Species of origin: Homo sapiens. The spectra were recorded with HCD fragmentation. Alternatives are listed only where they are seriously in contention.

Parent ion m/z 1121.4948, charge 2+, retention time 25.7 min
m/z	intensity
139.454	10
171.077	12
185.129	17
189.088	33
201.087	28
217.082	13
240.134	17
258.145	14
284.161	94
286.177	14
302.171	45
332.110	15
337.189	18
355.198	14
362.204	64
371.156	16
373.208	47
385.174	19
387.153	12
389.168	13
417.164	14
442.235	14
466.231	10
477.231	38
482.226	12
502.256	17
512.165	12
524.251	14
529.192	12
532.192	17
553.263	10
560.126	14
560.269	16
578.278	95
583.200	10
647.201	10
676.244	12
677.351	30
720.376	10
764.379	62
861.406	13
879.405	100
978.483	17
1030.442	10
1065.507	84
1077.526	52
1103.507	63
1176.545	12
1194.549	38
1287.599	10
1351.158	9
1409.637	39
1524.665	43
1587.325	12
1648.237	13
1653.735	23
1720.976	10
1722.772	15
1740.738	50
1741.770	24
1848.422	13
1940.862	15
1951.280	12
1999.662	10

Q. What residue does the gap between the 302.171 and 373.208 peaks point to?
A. Observed 71.037, residue mass 71.037, matched to alanine (A).

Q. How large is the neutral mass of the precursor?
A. Mass (neutral) 2240.975 Da, computed as (m/z − 1.00728) × 2.

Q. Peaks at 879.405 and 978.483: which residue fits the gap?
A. Between the peaks lies a gap of 99.078, matching valine (V), for which the residue mass is 99.068.

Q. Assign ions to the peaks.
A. y3 +SQK at 362.204, y4 +D at 477.231, y5 +T at 578.278, y6 +V at 677.351, y7 +S at 764.379, y8 +D at 879.405, y9 +V at 978.483, y10 +S at 1065.507, y11 +E at 1194.549, y13 +SQ at 1409.637, y14 +D at 1524.665, y16 +SE at 1740.738, b2 +ST at 189.088, b3 +I at 302.171, b4 +A at 373.208, b5 +E at 502.256, y2-NH3 at 258.145, y5-H2O at 560.269, y10-H2O^2+ at 524.251, y11-H2O at 1176.545, b2-H2O at 171.077, b3-H2O at 284.161, b4-H2O at 355.198, b10-H2O at 1030.442, internal-IA at 185.129, internal-AE at 201.087, internal-ES at 217.082, internal-TIA at 286.177, internal-SED at 332.110, internal-SVDS at 389.168, internal-AESE at 417.164

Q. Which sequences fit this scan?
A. STIAESEDSQESVDSVTDSQK
Reliability: firm

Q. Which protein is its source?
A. Cyclic AMP-responsive element-binding protein 1 (CREB1, P16220), residues 89 to 109.

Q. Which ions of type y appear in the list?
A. y3, y4, y5, y6, y7, y8, y9, y10, y11, y13, y14 and y16.

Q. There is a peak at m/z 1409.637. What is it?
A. The ion y13 gives the peak at m/z 1409.637; it corresponds to the last 13 residues (SQESVDSVTDSQK), charge 1+.